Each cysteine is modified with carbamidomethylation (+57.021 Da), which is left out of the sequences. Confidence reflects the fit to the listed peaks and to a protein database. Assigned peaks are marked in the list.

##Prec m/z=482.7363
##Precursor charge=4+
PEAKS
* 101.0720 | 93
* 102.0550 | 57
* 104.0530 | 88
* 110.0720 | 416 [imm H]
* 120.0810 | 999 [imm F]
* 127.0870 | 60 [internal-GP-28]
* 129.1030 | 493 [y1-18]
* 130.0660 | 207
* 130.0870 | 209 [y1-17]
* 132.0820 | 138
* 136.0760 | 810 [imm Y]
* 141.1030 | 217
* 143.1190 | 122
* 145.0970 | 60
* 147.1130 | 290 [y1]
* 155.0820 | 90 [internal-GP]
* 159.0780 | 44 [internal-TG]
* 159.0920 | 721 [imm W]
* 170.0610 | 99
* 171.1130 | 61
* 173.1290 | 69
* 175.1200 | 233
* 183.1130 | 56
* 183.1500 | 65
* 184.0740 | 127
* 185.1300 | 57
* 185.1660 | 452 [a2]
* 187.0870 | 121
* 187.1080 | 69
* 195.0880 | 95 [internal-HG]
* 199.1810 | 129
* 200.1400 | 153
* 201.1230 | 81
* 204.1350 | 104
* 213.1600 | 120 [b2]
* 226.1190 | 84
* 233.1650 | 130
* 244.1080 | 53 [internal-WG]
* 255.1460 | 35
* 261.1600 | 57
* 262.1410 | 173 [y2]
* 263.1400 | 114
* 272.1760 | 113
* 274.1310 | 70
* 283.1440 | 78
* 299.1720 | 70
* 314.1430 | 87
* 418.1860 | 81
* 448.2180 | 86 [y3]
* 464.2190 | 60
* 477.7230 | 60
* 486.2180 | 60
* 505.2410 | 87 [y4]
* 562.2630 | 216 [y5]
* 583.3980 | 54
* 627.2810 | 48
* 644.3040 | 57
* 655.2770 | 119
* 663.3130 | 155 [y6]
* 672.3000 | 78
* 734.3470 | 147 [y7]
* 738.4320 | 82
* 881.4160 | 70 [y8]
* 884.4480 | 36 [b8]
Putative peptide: VLWGPHGHYFATGGWDK (almost certain, 99%)
Modified residues: none
Theoretical neutral mass: 1926.9166 Da
Share of listed intensity explained: 60%
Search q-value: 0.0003
Protein: Transcription initiation factor TFIID subunit (NCU04136, Q1K7L8)
Species: Neurospora crassa
Precursor neutral mass: 1926.916 Da

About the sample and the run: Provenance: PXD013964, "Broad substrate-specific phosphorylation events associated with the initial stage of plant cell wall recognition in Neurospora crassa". The sample analysed here came from Neurospora crassa. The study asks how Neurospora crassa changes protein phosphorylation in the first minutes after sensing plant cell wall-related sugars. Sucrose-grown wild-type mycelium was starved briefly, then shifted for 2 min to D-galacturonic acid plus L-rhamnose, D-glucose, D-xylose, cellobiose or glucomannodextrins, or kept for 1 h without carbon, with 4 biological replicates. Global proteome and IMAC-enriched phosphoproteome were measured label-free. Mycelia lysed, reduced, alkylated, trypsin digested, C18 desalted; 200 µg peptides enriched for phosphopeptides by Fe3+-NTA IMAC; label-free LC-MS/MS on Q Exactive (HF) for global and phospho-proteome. Sample details: strain: FGSC 2489; genotype: wild type; medium: Vogel's salts, pre-grown on 2% sucrose; treatment: D-xylose; dose: 2 mM; time: 2 minute. Digestion enzyme: trypsin.